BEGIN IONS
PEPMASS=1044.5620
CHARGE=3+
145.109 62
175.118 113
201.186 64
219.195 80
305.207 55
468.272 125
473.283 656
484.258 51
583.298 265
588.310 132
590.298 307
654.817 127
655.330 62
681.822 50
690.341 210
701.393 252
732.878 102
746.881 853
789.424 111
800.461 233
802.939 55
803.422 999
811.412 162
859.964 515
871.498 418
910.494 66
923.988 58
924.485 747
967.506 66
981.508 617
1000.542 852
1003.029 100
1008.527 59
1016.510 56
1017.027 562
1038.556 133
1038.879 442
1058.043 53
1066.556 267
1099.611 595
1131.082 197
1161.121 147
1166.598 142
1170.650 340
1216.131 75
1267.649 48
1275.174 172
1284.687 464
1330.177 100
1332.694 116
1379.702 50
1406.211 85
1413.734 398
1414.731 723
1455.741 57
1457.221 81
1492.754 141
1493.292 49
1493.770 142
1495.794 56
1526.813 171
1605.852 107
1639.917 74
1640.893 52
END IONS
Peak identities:
803.42 → b11++
746.88 → b10++
1000.54 → y9
924.49 → b13++
473.28 → y4
981.51 → b14++
1099.61 → y10
1017.03 → b15++
859.96 → b12++
1284.69 → y12
1038.88 → precursor-NH3+++
871.50 → y8
1413.73 → y13
1170.65 → y11
590.30 → b7++
1066.56 → b16++
583.30 → b2
701.39 → y6
800.46 → y7
690.34 → b9++
1131.08 → b17++
1275.17 → y23++
1526.81 → y14
811.41 → b4
1161.12 → y21++
1166.60 → b18++
1493.77 → b10 13C
1492.75 → b10
1038.56 → precursor-H2O+++
588.31 → y5
654.82 → b8++
468.27 → b1
1332.69 → y24++
175.12 → y1
1605.85 → b11
1330.18 → b21++
1216.13 → b19++
1639.92 → y15
967.51 → b5
1008.53 → b15-NH3++
1058.04 → b16-NH3++
484.26 → b5++
681.82 → b9-NH3++
1267.65 → y12-NH3
Interpretation: (+304.21)-YDLDRPDEALLLENAVEAVLDQGLR
Assignment confidence: 0.99
Alternatives: n/a
Modifications: an iTRAQ 8-plex tag on the N-terminus
Monoisotopic mass: 3130.6453 Da
Precursor error: +6.0 ppm
Matched intensity: 86%
Protein match: 3-isopropylmalate dehydrogenase (IPMDH, B7G1X8)
Location: 352-376
Precursor neutral mass: 3130.664 Da
Residues the ladder does not order: L3-D4, P6-D7, Q22-L24

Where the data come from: This one is from Phaeodactylum tricornutum. Recorded for this sample: material: cells. Proteolysis: trypsin. Instrument used: LTQ Orbitrap Velos.